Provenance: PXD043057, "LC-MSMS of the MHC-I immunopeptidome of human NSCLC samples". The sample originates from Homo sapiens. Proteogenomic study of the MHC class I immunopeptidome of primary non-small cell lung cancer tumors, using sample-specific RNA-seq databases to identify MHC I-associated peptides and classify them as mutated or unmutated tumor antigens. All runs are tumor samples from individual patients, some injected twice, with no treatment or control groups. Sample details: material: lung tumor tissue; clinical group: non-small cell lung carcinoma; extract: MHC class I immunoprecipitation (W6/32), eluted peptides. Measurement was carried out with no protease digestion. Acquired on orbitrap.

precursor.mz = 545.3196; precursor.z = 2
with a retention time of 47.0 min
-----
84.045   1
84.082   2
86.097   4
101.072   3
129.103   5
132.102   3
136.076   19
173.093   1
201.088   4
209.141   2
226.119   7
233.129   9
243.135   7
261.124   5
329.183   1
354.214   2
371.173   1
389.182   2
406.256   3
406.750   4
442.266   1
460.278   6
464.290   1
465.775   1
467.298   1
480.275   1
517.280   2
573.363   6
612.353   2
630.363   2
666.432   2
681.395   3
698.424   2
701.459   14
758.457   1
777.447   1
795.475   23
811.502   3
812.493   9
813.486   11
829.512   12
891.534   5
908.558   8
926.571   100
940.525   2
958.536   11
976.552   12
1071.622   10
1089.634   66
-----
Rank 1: YPQKIKAEL
Probability: 99%
Modified residues: none
Formula: C51H84N12O14
Theoretical neutral mass: 1088.6230 Da
Mass error: +1.5 ppm
Cleavages seen: 7 of 8
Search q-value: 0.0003
Taxon: Homo sapiens
Neutral mass: 1088.625 Da
Order not fixed by the main ion series: A7-E8
Annotated peaks: y8 926.571, precursor 1089.634, immonium Y 136.076, y6 701.459, y7 829.512, b8 958.536, a2 233.129, y7-NH3 812.493, y8-H2O 908.558, y2-H2O 243.135, int. PQ 226.119, y4 460.278, y5 573.363, b2 261.124, y7-NH3²⁺ 406.750, int. AE 201.088, immonium L/I 86.097, immonium Q 101.072, y7-H2O 811.502, y7-H2O²⁺ 406.256, y1 132.102, b5 630.363, b8-H2O 940.525, b4 517.280, int. PQK 354.214, b5-H2O 612.353, immonium K-NH3 84.082, b3 389.182, int. PQKIKA 666.432, int. PQKI 467.298, b3-H2O 371.173, b6 758.457, y4-H2O 442.266, int. AE-CO 173.093, immonium E-H2O 84.045, int. KAE 329.183